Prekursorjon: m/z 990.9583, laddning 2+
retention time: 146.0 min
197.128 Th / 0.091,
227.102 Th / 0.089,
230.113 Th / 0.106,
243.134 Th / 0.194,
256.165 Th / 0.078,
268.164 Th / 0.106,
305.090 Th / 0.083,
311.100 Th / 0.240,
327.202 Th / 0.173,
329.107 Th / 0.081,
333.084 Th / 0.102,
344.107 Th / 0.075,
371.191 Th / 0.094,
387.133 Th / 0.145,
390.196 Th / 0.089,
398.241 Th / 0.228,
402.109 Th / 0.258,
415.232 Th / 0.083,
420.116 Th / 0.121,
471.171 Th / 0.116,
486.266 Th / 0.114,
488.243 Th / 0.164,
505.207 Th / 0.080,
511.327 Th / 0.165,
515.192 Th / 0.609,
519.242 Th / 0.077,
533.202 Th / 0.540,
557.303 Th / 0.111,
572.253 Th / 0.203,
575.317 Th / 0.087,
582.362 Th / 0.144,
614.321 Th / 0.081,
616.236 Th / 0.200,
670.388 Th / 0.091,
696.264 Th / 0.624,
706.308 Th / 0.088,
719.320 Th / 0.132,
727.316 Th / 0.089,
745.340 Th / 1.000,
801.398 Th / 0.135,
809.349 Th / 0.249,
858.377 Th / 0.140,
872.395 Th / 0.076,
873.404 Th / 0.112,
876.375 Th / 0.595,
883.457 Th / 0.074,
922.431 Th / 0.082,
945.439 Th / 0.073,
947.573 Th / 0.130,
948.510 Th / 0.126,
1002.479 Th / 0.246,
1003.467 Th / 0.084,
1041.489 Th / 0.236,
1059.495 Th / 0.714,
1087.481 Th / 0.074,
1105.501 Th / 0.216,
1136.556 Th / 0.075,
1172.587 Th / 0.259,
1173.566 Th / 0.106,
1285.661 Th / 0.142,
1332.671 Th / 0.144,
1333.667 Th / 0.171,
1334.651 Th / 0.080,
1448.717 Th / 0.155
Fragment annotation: 390.196 y4; 519.242 y5 +E; 745.340 y7 +PE; 945.439 y9 +SI; 1002.479 y10 +G; 1059.495 y11 +G; 1172.587 y12 +I; 1285.661 y13 +L; 1448.717 y14 +Y; 333.084 b2 +[Carbamyl]-EC[Carbamidomethyl]; 420.116 b3 +S; 533.202 b4 +I; 696.264 b5 +Y; 809.349 b6 +L; 922.431 b7 +I; 1333.667 b12; 727.316 y7-18; 1041.489 y11-18; 402.109 b3-18; 515.192 b4-18; 1105.501 b10-18; 305.090 a2; 505.207 a4; 227.102 int PE; 471.171 int PEED
Ranked matches:
- [Carbamyl]-EC[Carbamidomethyl]SIYLIGGSIPEEDAGK - probable, 90%
Modified residues: carbamylation on the N-terminus and carbamidomethylation on C2 | Elemental formula: C84H133N21O32S | Calculated mass: 1979.9146 Da | Precursor mass error: -6.3 ppm | From protein: Omega-amidase NIT2 (NIT2, Q9NQR4)

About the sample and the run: Source organism: Homo sapiens. Recorded for this sample: run type: fraction series; material: cell lysate tryptic digest; method: 2D SCX-RP UHPLC-MS/MS, long gradients; fraction: SCX flow-through. Proteins were cut into peptides with trypsin. Fragmentation was carried out by HCD.